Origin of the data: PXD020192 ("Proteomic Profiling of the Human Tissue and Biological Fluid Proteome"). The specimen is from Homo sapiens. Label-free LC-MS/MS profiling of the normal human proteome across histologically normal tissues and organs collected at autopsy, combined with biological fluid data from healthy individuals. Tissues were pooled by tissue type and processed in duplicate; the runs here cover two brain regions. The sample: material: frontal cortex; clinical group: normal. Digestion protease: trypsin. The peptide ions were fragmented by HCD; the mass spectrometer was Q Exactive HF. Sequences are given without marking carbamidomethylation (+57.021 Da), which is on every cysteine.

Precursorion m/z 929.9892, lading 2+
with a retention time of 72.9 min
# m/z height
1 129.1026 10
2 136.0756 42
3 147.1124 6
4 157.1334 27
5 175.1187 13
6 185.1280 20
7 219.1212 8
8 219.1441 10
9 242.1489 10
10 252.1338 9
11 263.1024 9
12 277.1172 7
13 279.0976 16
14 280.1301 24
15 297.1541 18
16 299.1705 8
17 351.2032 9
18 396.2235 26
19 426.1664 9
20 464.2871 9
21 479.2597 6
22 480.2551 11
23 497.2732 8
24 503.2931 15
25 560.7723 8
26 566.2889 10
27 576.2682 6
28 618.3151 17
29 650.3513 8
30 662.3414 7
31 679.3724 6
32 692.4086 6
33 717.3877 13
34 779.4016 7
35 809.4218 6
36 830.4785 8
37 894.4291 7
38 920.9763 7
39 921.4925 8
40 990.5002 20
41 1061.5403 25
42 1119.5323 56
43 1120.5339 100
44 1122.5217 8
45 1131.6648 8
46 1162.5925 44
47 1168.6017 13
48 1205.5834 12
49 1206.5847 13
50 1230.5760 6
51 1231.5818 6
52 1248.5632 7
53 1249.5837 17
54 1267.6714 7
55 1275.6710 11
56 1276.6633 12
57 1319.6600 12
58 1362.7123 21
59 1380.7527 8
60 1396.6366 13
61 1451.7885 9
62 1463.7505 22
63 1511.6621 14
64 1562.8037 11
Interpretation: GQ[Ammonia-loss]KVTSLTACLVDQSLR (50%)
Observed mass: 1857.964 Da
Peak identities:
| m/z | ion |
|---|---|
| 175.1187 | y1 |
| 503.2931 | y4 |
| 618.3151 | y5 |
| 717.3877 | y6 |
| 830.4785 | y7 |
| 990.5002 | y8 |
| 1061.5403 | y9 |
| 1162.5925 | y10 |
| 1275.6710 | y11 |
| 1362.7123 | y12 |
| 1463.7505 | y13 |
| 1562.8037 | y14 |
| 297.1541 | b3 |
| 396.2235 | b4 |
| 497.2732 | b5 |
| 280.1301 | b3-NH3 |
| 479.2597 | b5-H2O |
| 566.2889 | b6-H2O |
| 679.3724 | b7-H2O |
| 920.9763 | prec-H2O^2 |
| 1276.6633 | y11 M+1 |